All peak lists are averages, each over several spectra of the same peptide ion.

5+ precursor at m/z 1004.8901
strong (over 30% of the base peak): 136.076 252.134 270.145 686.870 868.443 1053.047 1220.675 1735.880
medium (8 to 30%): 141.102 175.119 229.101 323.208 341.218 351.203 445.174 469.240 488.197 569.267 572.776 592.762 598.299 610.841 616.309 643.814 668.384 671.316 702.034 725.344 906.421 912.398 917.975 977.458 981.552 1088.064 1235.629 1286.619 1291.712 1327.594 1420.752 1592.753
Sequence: AAPAASFPVM(+15.99)QQAYAAPMMQQPAQSNAAAPATVPSMEAPAAAEISGHIVR
Confidence: 85%
Runners-up: none in contention
Modifications: oxidation on M10; Formula: C217H343N61O68S4; Calculated monoisotopic mass: 5019.4140 Da; Matched intensity: 62%; Backbone bonds with an ion: 13 of 49
Matched peaks: 136.076 Imm-Y; 175.119 y1; 229.101 internal PM; 252.134 internal PAT-18; 270.145 internal PAT; 445.174 internal PSME; 469.240 b6; 488.197 internal PMMQ; 569.267 internal PAQSNA; 598.299 b7-18; 610.841 y12^2; 616.309 b7; 668.384 y6; 671.316 internal PVM(+15.99)QQA; 702.034 y21^3; 868.443 y17^2; 917.975 y18^2; 981.552 y9; 1088.064 y22^2; 1220.675 y12; 1286.619 b13; 1291.712 y13; 1420.752 y14; 1735.880 y17

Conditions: Sample: Escherichia coli. Fragment ions were generated by HCD.